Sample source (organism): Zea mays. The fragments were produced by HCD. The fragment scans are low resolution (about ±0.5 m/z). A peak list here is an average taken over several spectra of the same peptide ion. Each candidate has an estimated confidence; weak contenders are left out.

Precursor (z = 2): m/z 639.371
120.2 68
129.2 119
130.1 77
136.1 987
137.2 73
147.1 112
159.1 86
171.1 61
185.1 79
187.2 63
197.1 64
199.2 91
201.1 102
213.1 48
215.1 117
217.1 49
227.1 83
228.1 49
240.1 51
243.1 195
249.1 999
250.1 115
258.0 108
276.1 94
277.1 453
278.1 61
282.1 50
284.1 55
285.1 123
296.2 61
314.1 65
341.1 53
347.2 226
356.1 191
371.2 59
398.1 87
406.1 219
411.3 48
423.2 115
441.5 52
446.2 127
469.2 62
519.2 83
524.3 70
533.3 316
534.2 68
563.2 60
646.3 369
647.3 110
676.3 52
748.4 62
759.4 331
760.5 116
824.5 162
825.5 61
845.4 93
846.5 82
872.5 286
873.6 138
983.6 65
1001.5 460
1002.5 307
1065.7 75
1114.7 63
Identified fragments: y1 147.1, y2 276.1, y3 347.2, y4 446.2, y5 533.3, y6 646.3, y7 759.4, y8 872.5, y9 1001.5, y10 1114.7, b2 277.1, b3 406.1, b4 519.2, y7-H2O²⁺ 371.2, y9-H2O 983.6, a2 249.1, y2-H2O or y5-H2O²⁺ 258.0, y5 M+1 534.2, y6 M+1 647.3, y7 M+1 760.5, y8 M+1 873.6
Putative IDs:
1. YLELLLSVAEK [99%]
Modifications: none | Chemical formula: C60H100N12O18 | Calculated mass: 1276.7279 Da | Cleavages seen: 10 of 10 | Residues the ladder does not order: none